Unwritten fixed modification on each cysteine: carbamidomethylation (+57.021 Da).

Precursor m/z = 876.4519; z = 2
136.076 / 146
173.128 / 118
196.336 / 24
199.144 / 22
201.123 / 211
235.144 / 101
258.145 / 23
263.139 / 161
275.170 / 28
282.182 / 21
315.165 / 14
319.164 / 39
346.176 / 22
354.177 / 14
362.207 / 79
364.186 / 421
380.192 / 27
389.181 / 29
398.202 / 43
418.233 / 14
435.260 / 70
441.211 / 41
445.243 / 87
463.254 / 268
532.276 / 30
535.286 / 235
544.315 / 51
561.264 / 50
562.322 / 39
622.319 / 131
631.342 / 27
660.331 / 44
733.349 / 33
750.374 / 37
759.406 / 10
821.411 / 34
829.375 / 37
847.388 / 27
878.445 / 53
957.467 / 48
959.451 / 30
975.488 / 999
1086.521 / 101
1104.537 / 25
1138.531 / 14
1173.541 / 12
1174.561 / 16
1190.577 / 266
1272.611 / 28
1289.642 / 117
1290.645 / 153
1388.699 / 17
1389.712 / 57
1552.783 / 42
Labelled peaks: 275.170 y2 | 535.286 y4 | 622.319 y5 | 750.374 y6 | 821.411 y7 | 975.488 y9 | 1190.577 y11 | 1289.642 y12 | 1388.699 y13 | 201.123 b2 | 364.186 b3 | 463.254 b4 | 562.322 b5 | 258.145 y2-NH3 | 733.349 y6-NH3 | 957.467 y9-H2O | 1086.521 y10-NH3 | 1173.541 y11-NH3 | 1272.611 y12-NH3 | 346.176 b3-H2O | 445.243 b4-H2O | 544.315 b5-H2O | 631.342 b6-H2O | 759.406 b7-H2O | 173.128 a2 | 435.260 a4 | 199.144 VV internal | 235.144 VY-CO internal | 263.139 VY internal | 315.165 VSQ internal | 354.177 QPGA internal | 362.207 VYV internal | 389.181 PYQ internal | 441.211 PGAQS internal | 136.076 Imm-Y | 1290.645 y12 M+1
Match: TVYVVSQPGAQSPYQK
Confidence: 0.99
Modifications: none
Elemental formula: C79H122N20O25
Calculated mass: 1750.8890 Da
Precursor mass error: +0.1 ppm
Intensity explained: 88%
Bonds covered: 10 of 15
Species: Sordaria macrospora
Order taken from the database: T1-V2, S6-Q7, P8-G9, P13-Y14, Q15-K16

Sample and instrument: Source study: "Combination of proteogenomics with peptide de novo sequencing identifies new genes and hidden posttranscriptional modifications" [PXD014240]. Biological source: Sordaria macrospora. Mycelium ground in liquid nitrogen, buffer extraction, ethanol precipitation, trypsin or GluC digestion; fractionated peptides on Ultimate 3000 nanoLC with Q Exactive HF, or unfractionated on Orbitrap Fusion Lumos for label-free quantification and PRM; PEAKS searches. Sample details: strain: R19027 (wild type); genotype: wild type; genome: PRJNA391581; material: mycelium; time: 7 days; medium: BMM liquid medium; method: trypsin digestion, pH 8. Protein digestion was performed with trypsin.